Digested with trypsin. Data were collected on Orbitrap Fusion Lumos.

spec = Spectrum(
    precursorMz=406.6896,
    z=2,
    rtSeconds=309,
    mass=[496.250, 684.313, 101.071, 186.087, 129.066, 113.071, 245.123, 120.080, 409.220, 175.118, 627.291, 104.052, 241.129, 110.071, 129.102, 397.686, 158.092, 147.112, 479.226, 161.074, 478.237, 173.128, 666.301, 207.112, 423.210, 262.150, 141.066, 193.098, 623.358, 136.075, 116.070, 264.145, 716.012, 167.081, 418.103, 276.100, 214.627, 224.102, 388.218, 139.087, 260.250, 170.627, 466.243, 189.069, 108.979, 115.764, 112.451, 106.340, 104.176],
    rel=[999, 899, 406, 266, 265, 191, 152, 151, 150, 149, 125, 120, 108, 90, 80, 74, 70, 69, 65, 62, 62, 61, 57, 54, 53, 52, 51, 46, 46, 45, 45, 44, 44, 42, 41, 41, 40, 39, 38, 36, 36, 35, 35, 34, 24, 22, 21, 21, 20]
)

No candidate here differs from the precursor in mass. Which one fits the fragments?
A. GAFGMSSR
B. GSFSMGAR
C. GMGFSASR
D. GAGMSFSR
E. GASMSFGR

GAGMSFSR, option D. Ion types: b and y; matched: 4 for A, 1 for B, 3 for C, 8 for D and 4 for E.

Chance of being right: 99%
Assigned peaks:
496.250 → y4
684.313 → y6
101.071 → a2
186.087 → b3
129.066 → b2
245.123 → y2-NH3
120.080 → imm(F)
409.220 → y3
175.118 → y1
627.291 → y5
104.052 → imm(M)
397.686 → precursor-H2O^2
158.092 → a3
479.226 → y4-NH3
161.074 → int GM-CO
478.237 → y4-H2O
666.301 → y6-H2O
262.150 → y2
276.100 → int GMS
189.069 → int GM